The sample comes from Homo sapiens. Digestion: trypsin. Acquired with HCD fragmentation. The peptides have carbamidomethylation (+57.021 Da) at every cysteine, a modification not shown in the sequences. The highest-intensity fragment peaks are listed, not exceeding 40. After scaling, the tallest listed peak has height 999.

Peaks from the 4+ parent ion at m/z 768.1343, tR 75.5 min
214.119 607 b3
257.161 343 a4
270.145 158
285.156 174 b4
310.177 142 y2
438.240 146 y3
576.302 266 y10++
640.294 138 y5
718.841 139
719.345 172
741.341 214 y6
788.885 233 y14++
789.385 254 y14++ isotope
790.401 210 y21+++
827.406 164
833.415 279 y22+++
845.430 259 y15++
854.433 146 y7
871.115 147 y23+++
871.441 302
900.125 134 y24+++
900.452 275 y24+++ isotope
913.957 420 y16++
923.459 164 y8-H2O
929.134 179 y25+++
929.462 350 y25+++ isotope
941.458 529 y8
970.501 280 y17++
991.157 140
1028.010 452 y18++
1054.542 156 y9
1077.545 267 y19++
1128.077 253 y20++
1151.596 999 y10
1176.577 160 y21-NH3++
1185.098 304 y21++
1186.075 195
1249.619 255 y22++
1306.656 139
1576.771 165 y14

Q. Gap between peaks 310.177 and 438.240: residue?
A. The difference is 128.063, which corresponds to glutamine (Q), residue mass 128.059.

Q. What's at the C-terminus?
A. Lysine, i.e. K.

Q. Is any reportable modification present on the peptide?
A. No, there is none to report.

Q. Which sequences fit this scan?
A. VGGASSLENTVDLHISNSHPLSLTSDQYK [very high, 99%]

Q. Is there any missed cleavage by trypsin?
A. No missed cleavages.

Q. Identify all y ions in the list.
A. y2, y3, y5, y6, y7, y8, y9, y10, y14, y15, y16, y17, y18, y19, y20, y21, y22, y23, y24 and y25.